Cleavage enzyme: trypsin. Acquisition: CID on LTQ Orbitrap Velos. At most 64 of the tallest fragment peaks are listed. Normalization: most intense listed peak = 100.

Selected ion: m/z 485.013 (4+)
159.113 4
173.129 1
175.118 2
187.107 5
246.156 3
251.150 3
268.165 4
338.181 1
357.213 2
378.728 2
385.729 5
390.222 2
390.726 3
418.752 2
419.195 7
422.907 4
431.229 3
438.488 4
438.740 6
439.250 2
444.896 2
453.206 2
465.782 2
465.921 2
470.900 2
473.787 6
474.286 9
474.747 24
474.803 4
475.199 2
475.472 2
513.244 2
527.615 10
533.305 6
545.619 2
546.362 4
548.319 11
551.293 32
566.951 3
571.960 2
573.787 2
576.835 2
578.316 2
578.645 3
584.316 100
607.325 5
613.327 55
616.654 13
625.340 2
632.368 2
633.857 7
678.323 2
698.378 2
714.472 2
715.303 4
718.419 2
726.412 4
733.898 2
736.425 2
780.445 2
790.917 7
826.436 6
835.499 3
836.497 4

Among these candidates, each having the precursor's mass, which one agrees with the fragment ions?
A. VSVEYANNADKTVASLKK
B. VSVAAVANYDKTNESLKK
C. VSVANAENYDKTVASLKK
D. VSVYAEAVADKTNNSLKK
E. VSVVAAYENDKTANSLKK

(C)

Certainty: 99%
Labelled peaks:
  159.113 y4³⁺
  187.107 b2
  268.165 b3-H2O
  357.213 b4
  422.907 y11³⁺
  438.488 y16⁴⁺
  438.740 y16⁴⁺ iso1
  465.921 y12³⁺
  527.615 y14³⁺
  546.362 y5
  551.293 y15³⁺
  576.835 y10²⁺
  584.316 y16³⁺
  613.327 y17³⁺
  625.340 y11-NH3²⁺
  633.857 y11²⁺
  698.378 y12²⁺
  733.898 y13²⁺
  790.917 y14²⁺
  826.436 y15²⁺